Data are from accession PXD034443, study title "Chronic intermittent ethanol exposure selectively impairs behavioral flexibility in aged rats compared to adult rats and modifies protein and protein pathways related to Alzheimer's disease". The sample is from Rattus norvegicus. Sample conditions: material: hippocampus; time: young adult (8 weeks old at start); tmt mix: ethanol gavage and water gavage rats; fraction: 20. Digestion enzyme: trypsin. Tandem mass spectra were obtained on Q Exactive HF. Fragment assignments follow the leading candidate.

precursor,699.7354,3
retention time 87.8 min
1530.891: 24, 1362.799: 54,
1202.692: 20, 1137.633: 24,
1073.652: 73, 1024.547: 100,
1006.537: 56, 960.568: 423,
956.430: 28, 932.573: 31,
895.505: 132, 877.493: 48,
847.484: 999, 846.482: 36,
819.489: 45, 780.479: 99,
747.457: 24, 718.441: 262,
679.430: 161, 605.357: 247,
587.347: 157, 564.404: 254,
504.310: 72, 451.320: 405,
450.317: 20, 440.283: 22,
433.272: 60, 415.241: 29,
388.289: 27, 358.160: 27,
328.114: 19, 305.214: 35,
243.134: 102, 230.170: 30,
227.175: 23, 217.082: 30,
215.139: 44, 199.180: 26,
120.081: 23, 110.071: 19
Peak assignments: y1 +K[TMTpro] (451.320), y2 +L (564.404), y3 +D (679.430), y4 +T (780.479), y5 +D (895.505), y6 +E (1024.547), y7 +L (1137.633), b1 +[TMTpro]-Q (433.272), b2 +A (504.310), b3 +T (605.357), b4 +L (718.441), b5 +E (847.484), b6 +L (960.568), b7 +L (1073.652), b8 +E (1202.692), y5-H2O (877.493), y6-H2O (1006.537), b3-H2O (587.347), a5 (819.489), a6 (932.573), LL-CO internal (199.180), TL internal (215.139), DT internal (217.082), LL internal (227.175), LE internal (243.134), LED internal (358.160), whole tag (305.214)
Possible peptides:
- [TMTpro]-QATLELLEDTDLK[TMTpro] [firm, 99%]
Modifications: a TMTpro tag on the N-terminus and a TMTpro tag on K13; Monoisotopic mass: 2096.1862 Da; Precursor error: -0.9 ppm; Share of listed intensity explained: 92%; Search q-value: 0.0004; Neutral mass: 2096.184 Da